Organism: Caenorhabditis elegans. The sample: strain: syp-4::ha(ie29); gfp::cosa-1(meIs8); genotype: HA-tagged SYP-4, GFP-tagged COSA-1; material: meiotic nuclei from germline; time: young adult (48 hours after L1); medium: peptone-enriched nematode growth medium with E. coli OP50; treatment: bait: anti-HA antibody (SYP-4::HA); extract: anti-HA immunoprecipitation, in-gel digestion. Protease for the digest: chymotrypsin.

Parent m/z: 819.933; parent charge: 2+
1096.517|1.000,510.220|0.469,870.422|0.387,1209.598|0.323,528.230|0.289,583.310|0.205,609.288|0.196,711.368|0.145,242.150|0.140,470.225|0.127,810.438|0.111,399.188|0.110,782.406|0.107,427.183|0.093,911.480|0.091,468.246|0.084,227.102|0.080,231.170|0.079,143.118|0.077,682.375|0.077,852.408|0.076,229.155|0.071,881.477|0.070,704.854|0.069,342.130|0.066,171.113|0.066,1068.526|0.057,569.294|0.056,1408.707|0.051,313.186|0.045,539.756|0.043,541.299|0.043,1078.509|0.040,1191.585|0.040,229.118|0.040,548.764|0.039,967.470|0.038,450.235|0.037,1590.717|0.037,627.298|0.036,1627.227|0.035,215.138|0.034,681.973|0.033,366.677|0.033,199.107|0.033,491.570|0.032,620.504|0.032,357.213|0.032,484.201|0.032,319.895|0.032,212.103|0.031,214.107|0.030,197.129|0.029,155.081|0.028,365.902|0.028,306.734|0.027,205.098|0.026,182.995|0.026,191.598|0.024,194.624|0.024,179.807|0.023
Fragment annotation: 231.170 [y2 +VL], 427.183 [b4], 528.230 [b5 +T], 627.298 [b6 +V], 870.422 [b8 +KD], 967.470 [b9 +P], 1096.517 [b10 +E], 548.764 [b10 2+], 1209.598 [b11 +L], 1408.707 [b13 +QA], 704.854 [b13 2+], 510.220 [b5-H2O], 609.288 [b6-H2O], 852.408 [b8-H2O], 1078.509 [b10-H2O], 539.756 [b10-H2O 2+], 1191.585 [b11-H2O], 399.188 [a4], 1068.526 [a10], 143.118 [int(AV-CO)], 171.113 [int(AV)], 197.129 [int(LT-H2O)], 199.107 [int(PE-CO)], 215.138 [int(LT)], 227.102 [int(PE)], 229.118 [int(DL)], 242.150 [int(LQ)], 313.186 [int(LQA)], 342.130 [int(DPE)], 468.246 [int(PELQ)], 470.225 [int(KDPE)]
Potential peptides:
1) [-17.0265]-QSDLTVKDPELQAVL [99%]
Cleavages seen: 8 of 14; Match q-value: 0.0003; Observed mass: 1637.851 Da; Residues whose order the peaks leave open: Q1-L4, K7-D8, Q12-A13, V14-L15